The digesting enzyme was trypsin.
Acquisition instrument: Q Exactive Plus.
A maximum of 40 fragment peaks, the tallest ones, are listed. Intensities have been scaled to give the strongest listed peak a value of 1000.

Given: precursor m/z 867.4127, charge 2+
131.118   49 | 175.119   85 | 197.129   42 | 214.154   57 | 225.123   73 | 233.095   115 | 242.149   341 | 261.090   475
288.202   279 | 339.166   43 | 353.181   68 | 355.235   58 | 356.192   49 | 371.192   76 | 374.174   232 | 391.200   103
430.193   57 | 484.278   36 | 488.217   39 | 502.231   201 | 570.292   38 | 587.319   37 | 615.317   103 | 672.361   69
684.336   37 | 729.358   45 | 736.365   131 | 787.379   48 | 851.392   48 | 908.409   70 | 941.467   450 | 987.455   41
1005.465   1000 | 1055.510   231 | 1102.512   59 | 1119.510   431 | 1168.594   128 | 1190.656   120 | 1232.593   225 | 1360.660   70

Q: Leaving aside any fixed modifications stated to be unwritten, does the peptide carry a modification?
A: Yes; oxidation on M12.

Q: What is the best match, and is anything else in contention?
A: MELQLNPGDSVM[Oxidation]DIR
Match probability: 0.99
Runners-up: none in contention

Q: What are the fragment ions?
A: [(175.12, "y1"), (214.15, "int(LQ-CO)"), (233.10, "a2"), (242.15, "int(LQ)"), (261.09, "b2"), (288.20, "y2"), (353.18, "int(ELQ-H2O)"), (355.24, "int(LQL)"), (356.19, "int(QLN)"), (371.19, "int(ELQ)"), (374.17, "b3"), (484.28, "int(ELQL)"), (502.23, "b4"), (587.32, "a5"), (615.32, "b5"), (729.36, "b6"), (736.37, "y6"), (851.39, "y7"), (908.41, "y8"), (941.47, "y9-CH4SO"), (987.46, "y9-H2O"), (1005.47, "y9"), (1055.51, "y10-CH4SO"), (1119.51, "y10"), (1168.59, "y11-CH4SO"), (1232.59, "y11"), (1360.66, "y12")]